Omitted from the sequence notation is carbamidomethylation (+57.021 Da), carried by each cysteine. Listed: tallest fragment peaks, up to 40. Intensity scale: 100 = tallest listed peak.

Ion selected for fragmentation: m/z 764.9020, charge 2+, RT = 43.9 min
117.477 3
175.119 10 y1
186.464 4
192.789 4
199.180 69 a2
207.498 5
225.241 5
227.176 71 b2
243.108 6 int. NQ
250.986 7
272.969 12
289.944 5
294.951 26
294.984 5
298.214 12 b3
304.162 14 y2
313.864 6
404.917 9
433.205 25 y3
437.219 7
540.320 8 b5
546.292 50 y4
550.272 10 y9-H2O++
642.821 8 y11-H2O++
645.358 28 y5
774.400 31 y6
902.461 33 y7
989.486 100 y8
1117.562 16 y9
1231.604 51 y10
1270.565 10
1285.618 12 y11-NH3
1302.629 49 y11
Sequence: LLANQSQEVLEER
Est. probability: 0.99
Close rivals: none close
Mods: none; Theoretical neutral mass: 1527.7893 Da; Precursor error: +0.1 ppm; Backbone bonds with an ion: 11 of 12; Taxon: Homo sapiens; Neutral mass: 1527.789 Da; Order not shown by the fragments: none

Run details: organism=Homo sapiens. Fragmentation technique: HCD.